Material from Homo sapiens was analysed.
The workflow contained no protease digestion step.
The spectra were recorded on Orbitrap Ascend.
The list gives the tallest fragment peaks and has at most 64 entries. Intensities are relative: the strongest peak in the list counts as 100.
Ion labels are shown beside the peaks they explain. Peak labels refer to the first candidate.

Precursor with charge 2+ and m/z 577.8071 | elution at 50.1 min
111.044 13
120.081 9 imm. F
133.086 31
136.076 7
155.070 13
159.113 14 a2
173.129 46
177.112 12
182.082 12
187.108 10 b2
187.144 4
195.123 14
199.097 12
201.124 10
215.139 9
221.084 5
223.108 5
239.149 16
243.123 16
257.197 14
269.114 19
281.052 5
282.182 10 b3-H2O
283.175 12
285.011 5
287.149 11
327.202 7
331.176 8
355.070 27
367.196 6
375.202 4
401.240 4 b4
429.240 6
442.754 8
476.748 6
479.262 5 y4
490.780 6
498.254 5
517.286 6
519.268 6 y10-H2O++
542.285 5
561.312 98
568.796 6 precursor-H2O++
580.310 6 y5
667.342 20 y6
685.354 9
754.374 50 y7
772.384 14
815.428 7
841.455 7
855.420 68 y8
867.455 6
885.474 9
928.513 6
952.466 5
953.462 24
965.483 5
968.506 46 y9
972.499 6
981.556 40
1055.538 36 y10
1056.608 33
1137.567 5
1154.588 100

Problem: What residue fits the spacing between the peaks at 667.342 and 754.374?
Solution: gap=87.032; residue=serine (S); residue mass=87.032

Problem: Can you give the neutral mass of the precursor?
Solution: Mass (neutral) 1153.600 Da, computed as (m/z − 1.00728) × 2.

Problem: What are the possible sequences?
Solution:
- VSLTSSTGFQK: 99%